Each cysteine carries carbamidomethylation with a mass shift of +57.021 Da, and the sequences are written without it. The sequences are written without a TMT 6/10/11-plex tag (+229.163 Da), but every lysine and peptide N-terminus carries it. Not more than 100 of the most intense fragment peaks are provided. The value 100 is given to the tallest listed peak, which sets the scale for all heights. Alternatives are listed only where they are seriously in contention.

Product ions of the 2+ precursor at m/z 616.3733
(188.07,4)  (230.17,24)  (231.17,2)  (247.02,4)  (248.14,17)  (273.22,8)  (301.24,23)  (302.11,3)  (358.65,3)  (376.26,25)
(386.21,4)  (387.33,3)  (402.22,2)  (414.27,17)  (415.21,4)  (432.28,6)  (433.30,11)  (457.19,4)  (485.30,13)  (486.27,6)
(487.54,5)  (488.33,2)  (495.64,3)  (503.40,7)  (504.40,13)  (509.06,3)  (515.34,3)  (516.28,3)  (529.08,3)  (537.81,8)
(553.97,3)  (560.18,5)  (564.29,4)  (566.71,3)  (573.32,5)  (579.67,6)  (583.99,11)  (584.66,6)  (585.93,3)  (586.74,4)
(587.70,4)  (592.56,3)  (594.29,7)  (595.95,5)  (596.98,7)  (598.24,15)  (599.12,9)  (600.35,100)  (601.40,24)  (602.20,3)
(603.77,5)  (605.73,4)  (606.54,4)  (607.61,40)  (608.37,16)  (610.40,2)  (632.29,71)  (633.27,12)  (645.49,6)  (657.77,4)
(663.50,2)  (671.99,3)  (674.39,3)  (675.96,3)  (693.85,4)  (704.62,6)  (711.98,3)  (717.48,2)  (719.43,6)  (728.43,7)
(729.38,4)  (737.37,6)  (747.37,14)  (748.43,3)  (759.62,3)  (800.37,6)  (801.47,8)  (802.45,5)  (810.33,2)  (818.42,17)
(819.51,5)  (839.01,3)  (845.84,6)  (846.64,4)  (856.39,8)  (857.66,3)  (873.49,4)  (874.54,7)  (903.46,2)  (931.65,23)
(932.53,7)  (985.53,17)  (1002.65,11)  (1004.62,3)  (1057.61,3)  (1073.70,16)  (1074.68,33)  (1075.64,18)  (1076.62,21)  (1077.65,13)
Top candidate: ALADQQK
Certainty: very strong
Alternatives: none close
Modified residues: only the fixed ones
Precursor mass error: -1.4 ppm
Intensity explained: 48%
Neutral mass: 1230.732 Da
Marked peaks: y1 376.26; y2 504.40; y3 632.29; y4 747.37; y5 818.42; y6 931.65; b1 301.24; b2 414.27; b3 485.30; b4 600.35; b5 728.43; b6 856.39; y5-NH3 801.47; a1 273.22; a2 386.21; prec-H2O(2+) 607.61; b2 M+1 415.21; b4 M+1 601.40; y3 M+1 633.27; y4 M+1 748.43; y5-NH3 M+1 802.45; y5 M+1 819.51; y6 M+1 932.53

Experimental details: The material is from Homo sapiens. Enzyme: trypsin. Data were collected with CID fragmentation on Orbitrap Fusion. Fragment masses are of low resolution, good to about 0.5 m/z.